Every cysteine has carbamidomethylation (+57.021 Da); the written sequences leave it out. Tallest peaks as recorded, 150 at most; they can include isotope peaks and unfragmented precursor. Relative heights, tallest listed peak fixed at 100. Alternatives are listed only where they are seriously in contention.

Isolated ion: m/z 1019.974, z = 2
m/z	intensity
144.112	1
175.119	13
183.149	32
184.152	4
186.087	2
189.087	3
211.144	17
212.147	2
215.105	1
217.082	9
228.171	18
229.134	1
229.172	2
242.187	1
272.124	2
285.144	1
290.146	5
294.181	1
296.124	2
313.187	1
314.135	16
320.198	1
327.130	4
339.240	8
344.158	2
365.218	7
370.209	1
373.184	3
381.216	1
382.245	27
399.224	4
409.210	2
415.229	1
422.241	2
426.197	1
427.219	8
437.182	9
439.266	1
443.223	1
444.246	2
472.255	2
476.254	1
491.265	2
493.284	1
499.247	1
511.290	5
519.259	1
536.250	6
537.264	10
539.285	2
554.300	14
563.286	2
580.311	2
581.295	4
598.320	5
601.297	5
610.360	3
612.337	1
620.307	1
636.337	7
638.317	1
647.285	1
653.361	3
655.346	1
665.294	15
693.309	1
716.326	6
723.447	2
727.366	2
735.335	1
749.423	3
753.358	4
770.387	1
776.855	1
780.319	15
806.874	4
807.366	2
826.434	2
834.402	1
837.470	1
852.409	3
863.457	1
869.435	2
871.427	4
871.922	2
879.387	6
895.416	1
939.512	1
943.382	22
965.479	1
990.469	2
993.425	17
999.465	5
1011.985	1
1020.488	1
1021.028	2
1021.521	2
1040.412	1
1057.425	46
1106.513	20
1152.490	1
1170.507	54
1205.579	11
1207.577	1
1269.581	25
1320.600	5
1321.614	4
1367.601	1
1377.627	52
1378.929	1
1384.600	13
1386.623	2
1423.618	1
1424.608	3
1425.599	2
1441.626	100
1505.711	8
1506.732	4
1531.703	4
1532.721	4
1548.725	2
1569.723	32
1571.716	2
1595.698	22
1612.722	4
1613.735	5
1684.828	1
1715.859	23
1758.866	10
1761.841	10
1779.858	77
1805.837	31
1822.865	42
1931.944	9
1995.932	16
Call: SEPIK(carb)GDVLNYDEVM(ox)DR - probable
Modifications: carbamylation on K5 and oxidation on M15 | Chemical formula: C85H135N23O33S | Backbone bonds with an ion: 15 of 16 | Measured neutral mass: 2037.933 Da | Stretches of unproven order: S1-E2
Peak identities: y1 +R 175.119 | y2 +D 290.146 | y3 +M(ox) 437.182 | y4 +V 536.250 | y5 +E 665.294 | y6 +D 780.319 | y7 +Y 943.382 | y8 +N 1057.425 | y9 +L 1170.507 | y10 +V 1269.581 | y11 +D 1384.600 | y12 +G 1441.626 | y13 +K(carb) 1612.722 | y13^2+ 806.874 | y15 +PI 1822.865 | b2 +SE 217.082 | b3 +P 314.135 | b4 +I 427.219 | b5 +K(carb) 598.320 | b6 +G 655.346 | b8 +DV 869.435 | y3-CH4SO 373.184 | y4-CH4SO 472.255 | y5-CH4SO 601.297 | y5-H2O 647.285 | y6-CH4SO 716.326 | y7-CH4SO 879.387 | y8-CH4SO 993.425 | y9-CH4SO 1106.513 | y9-H2O 1152.490 | y10-CH4SO 1205.579 | y11-CH4SO 1320.600 | y12-CH4SO 1377.627 | y12-H2O 1423.618 | y12-NH3 1424.608 | y13-CH4SO 1548.725 | y13-NH3 1595.698 | y15-CH4SO 1758.866 | y15-NH3 1805.837 | b3-H2O 296.124 | b4-H2O 409.210 | b5-H2O 580.311 | b5-NH3 581.295 | b6-NH3 638.317 | b8-NH3 852.409 | a2 189.087 | a4 399.224 | internal PI-CO 183.149 | internal PI 211.144 | internal DV 215.105 | internal GDV 272.124 | internal K(carb)GD 344.158 | internal PIK(carb) 382.245 | internal PIK(carb)G 439.266 | internal K(carb)GDV 443.223 | internal EPIK(carb) 511.290 | internal PIK(carb)GDV 653.361 | internal PI-CO iso1 184.152 | internal PI iso1 212.147 | y11-CH4SO iso1 1321.614 | y12-NH3 iso1 1425.599 | y13 iso1 1613.735

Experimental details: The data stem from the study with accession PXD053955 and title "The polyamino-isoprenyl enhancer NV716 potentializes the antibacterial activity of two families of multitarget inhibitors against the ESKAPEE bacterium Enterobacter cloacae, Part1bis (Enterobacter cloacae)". organism=Enterobacter cloacae. Sample details: strain: ATCC 23355; material: cell lysate; extract: streptavidin enrichment of click-labelled proteins. Proteins were proteolysed with trypsin. The experiment used Q Exactive Plus as its mass spectrometer. Processing: isotope clusters collapsed and converted to charge 1; other peaks left as measured.